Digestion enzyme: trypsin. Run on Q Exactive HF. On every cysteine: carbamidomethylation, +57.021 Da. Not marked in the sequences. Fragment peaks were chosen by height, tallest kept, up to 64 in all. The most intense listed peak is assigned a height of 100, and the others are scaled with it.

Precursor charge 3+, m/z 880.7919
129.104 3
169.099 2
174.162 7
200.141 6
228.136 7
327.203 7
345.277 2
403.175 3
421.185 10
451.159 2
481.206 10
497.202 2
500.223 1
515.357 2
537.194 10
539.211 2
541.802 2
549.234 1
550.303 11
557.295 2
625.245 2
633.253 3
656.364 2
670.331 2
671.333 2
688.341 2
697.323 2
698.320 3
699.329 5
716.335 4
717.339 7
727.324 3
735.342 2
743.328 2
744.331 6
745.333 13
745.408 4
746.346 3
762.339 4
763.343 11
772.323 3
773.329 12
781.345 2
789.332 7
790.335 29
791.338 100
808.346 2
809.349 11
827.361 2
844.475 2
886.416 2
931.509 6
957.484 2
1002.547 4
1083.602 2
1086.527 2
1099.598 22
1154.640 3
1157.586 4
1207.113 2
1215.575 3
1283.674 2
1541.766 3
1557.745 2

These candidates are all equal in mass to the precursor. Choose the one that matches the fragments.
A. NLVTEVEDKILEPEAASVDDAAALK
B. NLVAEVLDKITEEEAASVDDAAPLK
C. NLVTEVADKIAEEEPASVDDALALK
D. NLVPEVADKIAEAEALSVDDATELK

Chosen: C (NLVTEVADKIAEEEPASVDDALALK). The b and y ions that match come to 6 for A, 4 for B, 18 for C and 4 for D.

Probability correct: 0.99
Annotation:
129.104 → y1-H2O+
200.141 → a2+
228.136 → b2+
327.203 → b3+
515.357 → y5+
550.303 → y11++
557.295 → b5+
656.364 → b6+
745.408 → y7+
844.475 → y8+
931.509 → y9+
957.484 → y18++
1002.547 → y10+
1083.602 → b10+
1099.598 → y11+
1154.640 → b11+
1157.586 → y22++
1207.113 → y23++
1283.674 → b12+
1541.766 → b14+